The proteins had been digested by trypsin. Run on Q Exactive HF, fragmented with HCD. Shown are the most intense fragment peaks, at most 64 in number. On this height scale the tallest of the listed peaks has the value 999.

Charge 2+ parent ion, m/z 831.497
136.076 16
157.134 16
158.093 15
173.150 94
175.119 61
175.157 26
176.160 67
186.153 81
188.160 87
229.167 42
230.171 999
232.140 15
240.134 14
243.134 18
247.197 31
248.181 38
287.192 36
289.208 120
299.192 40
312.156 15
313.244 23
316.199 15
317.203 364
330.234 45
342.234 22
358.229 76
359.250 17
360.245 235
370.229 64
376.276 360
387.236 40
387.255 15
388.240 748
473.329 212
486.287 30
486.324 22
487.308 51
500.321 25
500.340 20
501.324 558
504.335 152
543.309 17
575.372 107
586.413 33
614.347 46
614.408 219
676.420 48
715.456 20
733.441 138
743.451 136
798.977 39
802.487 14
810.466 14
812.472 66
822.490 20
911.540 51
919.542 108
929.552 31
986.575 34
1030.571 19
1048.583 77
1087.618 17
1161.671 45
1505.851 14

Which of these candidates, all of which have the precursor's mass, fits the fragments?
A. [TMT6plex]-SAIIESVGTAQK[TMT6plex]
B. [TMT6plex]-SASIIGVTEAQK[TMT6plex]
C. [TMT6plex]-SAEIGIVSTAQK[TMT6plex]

A
For the b and y ions, the match counts are 16 for A, 6 for B and 8 for C.

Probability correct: 99%
Annotation:
230.17  intact tag
243.13  internal IE
289.21  a1
317.20  b1
359.25  y1-NH3
360.25  a2
370.23  b2-H2O
376.28  y1
388.24  b2
473.33  a3
486.32  y2-H2O
487.31  y2-NH3
501.32  b3
504.34  y2
575.37  y3
586.41  a4
614.41  b4
676.42  y4
715.46  a5
733.44  y5
743.45  b5
812.47  b6-H2O
822.49  precursor-H2O^2
911.54  b7-H2O
919.54  y7
929.55  b7
986.58  b8
1030.57  y8-H2O
1048.58  y8
1087.62  b9
1161.67  y9